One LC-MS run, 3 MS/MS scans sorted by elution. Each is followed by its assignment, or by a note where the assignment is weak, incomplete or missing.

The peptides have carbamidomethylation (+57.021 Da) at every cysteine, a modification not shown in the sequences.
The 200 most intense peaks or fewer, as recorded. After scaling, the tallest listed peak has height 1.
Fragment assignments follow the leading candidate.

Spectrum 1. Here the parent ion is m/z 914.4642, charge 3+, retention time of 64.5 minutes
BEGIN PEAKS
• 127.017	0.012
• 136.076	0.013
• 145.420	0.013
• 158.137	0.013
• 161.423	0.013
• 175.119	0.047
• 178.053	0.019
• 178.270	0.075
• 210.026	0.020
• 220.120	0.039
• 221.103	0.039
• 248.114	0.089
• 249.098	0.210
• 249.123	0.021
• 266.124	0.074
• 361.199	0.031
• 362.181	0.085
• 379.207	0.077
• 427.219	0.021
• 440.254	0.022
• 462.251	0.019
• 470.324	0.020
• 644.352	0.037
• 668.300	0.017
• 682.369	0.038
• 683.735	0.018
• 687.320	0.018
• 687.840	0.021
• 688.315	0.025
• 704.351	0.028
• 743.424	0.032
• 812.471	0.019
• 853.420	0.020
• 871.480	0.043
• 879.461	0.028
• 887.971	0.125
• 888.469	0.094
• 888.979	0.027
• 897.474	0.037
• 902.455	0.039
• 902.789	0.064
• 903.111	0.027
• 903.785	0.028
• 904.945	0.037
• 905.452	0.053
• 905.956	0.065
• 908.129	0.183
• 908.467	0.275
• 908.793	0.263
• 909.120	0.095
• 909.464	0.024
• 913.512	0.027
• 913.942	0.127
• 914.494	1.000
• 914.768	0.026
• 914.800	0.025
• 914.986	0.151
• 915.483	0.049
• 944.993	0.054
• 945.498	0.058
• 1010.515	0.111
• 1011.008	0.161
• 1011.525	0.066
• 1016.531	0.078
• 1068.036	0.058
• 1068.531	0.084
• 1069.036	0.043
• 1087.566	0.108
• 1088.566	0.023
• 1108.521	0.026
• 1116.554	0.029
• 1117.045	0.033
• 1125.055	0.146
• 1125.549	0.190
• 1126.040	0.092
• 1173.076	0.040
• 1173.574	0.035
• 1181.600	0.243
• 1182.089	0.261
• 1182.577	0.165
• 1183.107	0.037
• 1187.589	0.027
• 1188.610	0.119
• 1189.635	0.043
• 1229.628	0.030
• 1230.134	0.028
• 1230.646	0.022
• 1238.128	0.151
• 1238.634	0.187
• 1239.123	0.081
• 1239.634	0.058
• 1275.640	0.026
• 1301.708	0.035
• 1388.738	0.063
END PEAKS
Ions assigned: immonium Y at 136.076; y1 at 175.119; b2-H2O at 248.114; b2-NH3 at 249.098; b2 at 266.124; b3-H2O at 361.199; b3-NH3 at 362.181; b3 at 379.207; y7++ at 427.219; y11++ at 682.369; b6-NH3 at 704.351; y7 at 853.420; y15-NH3++ at 879.461; y15++ at 887.971; y15++ isotope at 888.469; y15++ 2nd isotope at 888.979; prec-H2O+++ at 908.129; prec-H2O+++ isotope at 908.467; y16++ at 944.993; y16++ isotope at 945.498; y17++ at 1010.515; y17++ isotope at 1011.008; y18++ at 1068.036; y18++ isotope at 1068.531; y18++ 2nd isotope at 1069.036; y19-NH3++ at 1116.554; y19++ at 1125.055; y19++ isotope at 1125.549; y20-NH3++ at 1173.076; y20-NH3++ isotope at 1173.574; y20++ at 1181.600; y21-NH3++ at 1229.628; y21-NH3++ isotope at 1230.134; y21++ at 1238.128; y21++ isotope at 1238.634
Matches:
1. QHILNDMNPSNLHLFISAYNSRR at M+1 (very likely, 90%)
Order not fixed by the main ion series: Q1-H2, P9-L12, H13-I16, S17-R22

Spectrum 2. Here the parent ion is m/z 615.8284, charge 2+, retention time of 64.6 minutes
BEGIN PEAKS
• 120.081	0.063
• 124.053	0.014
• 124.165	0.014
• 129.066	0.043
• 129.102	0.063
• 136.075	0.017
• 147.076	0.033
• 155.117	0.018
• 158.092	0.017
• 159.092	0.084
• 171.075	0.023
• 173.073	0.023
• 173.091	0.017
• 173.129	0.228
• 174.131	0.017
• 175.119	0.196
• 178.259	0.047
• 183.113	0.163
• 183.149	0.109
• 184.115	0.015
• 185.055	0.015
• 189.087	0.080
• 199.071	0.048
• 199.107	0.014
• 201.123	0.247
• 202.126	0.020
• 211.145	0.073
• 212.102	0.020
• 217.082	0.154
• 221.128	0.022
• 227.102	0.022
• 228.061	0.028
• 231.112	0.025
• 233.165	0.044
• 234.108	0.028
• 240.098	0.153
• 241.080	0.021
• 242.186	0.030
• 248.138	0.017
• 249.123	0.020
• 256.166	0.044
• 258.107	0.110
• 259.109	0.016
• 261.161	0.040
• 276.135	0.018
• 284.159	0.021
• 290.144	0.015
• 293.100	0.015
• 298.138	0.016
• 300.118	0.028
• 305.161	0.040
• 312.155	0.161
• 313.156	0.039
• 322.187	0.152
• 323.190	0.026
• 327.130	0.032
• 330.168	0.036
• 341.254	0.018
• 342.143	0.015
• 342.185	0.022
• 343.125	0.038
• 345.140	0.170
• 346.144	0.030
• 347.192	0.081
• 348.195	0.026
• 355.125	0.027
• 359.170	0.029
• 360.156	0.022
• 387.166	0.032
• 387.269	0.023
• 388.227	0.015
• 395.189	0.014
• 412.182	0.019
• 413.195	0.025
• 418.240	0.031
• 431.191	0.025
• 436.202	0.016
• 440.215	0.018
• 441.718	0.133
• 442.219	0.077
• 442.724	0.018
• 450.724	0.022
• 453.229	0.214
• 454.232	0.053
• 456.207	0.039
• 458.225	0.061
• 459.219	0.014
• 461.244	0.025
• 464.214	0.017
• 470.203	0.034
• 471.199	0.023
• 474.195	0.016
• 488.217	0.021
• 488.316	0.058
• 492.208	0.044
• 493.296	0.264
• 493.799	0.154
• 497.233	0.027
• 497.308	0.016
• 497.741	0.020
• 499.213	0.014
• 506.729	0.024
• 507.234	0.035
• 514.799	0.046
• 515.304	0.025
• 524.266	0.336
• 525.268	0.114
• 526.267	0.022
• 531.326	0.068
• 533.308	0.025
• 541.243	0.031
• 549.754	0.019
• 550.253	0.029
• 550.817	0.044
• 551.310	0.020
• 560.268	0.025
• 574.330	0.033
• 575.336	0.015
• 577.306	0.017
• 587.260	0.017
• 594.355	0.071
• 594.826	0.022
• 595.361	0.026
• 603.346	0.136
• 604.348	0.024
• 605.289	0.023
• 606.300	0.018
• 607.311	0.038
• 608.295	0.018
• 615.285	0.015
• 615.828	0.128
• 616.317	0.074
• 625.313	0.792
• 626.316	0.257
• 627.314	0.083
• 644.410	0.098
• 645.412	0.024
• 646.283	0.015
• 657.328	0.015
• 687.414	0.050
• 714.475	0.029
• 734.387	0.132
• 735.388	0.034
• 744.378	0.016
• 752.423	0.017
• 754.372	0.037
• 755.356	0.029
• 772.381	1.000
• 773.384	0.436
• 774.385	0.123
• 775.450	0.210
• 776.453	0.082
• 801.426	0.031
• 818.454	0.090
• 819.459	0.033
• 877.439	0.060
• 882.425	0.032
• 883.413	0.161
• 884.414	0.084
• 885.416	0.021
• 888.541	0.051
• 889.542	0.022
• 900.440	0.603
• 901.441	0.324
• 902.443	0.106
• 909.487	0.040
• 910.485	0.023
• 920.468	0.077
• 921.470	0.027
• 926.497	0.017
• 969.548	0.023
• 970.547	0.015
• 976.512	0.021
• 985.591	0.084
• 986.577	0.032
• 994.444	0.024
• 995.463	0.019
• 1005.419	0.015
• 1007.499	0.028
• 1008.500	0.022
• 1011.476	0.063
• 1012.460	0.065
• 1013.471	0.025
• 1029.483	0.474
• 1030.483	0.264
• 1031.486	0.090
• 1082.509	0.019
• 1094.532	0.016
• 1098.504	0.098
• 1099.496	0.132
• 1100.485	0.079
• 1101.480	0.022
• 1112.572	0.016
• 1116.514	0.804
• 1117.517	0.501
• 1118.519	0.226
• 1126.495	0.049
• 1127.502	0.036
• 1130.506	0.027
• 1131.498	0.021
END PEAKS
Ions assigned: y1-NH3 at 158.092; y1 at 175.119; b2-H2O at 228.061; y2 at 290.144; b3 at 343.125; y6++ at 388.227; y3 at 418.240; b4 at 456.207; y8++ at 493.296; y8++ isotope at 493.799; y4 at 531.326; y9++ at 550.817; b5 at 587.260; prec-NH3++ at 607.311; prec++ at 615.828; y5 at 644.410; y5 isotope at 645.412; y6 at 775.450; y6 isotope at 776.453; y7 at 888.541; y7 isotope at 889.542; y8 at 985.591
Matches:
1. (+43.01)-SDPIMLLKDR (long shot, 35%)

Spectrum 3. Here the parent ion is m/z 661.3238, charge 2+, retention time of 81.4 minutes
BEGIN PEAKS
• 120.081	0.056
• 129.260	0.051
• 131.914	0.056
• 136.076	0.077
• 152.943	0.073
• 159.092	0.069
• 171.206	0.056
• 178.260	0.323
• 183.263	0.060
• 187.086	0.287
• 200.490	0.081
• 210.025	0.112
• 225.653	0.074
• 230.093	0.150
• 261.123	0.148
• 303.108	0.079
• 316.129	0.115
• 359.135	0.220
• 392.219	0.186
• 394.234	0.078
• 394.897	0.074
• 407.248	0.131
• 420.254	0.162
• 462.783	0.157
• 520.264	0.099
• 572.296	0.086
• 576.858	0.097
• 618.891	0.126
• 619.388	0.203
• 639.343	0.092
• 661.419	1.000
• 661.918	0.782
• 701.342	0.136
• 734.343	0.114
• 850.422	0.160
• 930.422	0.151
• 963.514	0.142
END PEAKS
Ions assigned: immonium Y at 136.076; immonium W at 159.092; b1 at 230.093; b2 at 359.135; y3 at 392.219; y8 at 963.514
Matches:
1. (+43.01)-WELSKDQPYL (toss-up, 40%)

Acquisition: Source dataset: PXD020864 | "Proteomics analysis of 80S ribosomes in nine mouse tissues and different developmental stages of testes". The origin of the sample is Mus musculus. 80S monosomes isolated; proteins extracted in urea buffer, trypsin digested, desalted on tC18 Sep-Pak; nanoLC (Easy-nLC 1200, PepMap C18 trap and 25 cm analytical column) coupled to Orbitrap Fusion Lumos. Conditions of this sample: material: kidney; time: adult; extract: 80S ribosome (monosome) proteins. Proteins were subjected to digestion with trypsin. The fragmentation method was HCD, and the measurements were made on Orbitrap Fusion Lumos.